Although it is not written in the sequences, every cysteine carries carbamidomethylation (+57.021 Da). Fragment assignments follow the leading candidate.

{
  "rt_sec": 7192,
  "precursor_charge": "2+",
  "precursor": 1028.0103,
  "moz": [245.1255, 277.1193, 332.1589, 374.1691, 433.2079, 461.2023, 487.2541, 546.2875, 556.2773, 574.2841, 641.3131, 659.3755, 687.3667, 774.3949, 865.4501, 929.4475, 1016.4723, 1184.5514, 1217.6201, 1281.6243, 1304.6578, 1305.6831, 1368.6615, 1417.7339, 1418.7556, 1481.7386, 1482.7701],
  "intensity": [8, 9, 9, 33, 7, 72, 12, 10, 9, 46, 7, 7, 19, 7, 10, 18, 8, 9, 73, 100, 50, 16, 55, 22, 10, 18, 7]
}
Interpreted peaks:
929.4475,y8
1016.4723,y9 +S
1184.5514,y11 +PA
1281.6243,y12 +P
641.3131,y12++
1368.6615,y13 +S
1481.7386,y14 +I
332.1589,b3 +SPF
461.2023,b4 +E
574.2841,b5 +I
687.3667,b6 +I
774.3949,b7 +S
865.4501,y8-CH4SO
1217.6201,y12-CH4SO
1304.6578,y13-CH4SO
1417.7339,y14-CH4SO
556.2773,b5-H2O
433.2079,a4
546.2875,a5
659.3755,a6
245.1255,int PF
277.1193,int FE
374.1691,int PFE
487.2541,int PFEI
Potential peptides:
1. SPFEIISPPASPPEM[Oxidation]VGQR (90%)
Mods: oxidation on M15
Molecular formula: C91H143N23O29S
Calculated mass: 2054.0143 Da
Precursor mass error: -4.0 ppm
Matched intensity: 95%
Cleavages seen: 8 of 18
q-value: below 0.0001
Observed mass: 2054.006 Da
Stretches of unproven order: S1-F3, P9-A10, P12-R19

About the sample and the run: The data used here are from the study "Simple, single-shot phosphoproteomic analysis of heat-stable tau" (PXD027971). The study covers Macaca mulatta and Rattus norvegicus. The sample: material: dorsolateral prefrontal cortex; time: 19.5 years of age; age group: aged, low tau phosphorylation; extract: heat-stable fraction, total lysate (unenriched). Digestion protease: trypsin. Analysis was carried out on Q Exactive.